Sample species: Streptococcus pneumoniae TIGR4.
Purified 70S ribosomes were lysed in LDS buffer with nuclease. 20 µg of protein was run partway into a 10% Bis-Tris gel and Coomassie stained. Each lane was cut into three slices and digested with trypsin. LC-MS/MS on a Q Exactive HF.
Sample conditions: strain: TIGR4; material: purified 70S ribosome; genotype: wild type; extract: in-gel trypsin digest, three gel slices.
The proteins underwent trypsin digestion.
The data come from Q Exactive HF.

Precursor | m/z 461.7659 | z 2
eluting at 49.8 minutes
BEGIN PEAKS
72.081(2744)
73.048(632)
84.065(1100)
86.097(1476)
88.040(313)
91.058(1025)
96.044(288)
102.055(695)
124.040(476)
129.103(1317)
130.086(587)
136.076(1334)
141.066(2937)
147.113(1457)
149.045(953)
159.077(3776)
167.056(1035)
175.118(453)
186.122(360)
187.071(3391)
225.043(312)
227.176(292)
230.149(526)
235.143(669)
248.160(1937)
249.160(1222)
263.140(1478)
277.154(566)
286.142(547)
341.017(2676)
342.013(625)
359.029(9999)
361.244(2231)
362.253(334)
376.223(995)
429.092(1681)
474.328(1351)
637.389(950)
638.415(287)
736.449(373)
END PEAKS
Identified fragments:
y1 +K: 147.11
y2 +T: 248.16
y3 +L: 361.24
y4 +I: 474.33
y5 +Y: 637.39
b2 +GE: 187.07
b3 +V: 286.14
y1-18: 129.10
y1-17: 130.09
y2-18: 230.15
a2: 159.08
IL internal: 227.18
VY-28 internal: 235.14
YI-28 internal: 249.16
VY internal: 263.14
YI internal: 277.15
VYI internal: 376.22
immonium V: 72.08
immonium L/I: 86.10
immonium E: 102.06
immonium Y: 136.08
Call: GEVYILTK
Match confidence: confident, 99%
Also possible: none
Formula: C43H71N9O13
Mass error: +0.1 ppm
Matched intensity: 53%
Cleavages seen: 6 of 7
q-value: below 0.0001
From protein: Elongation factor Tu (tuf, P64030)
Neutral mass: 921.517 Da
Order taken from the database: G1-E2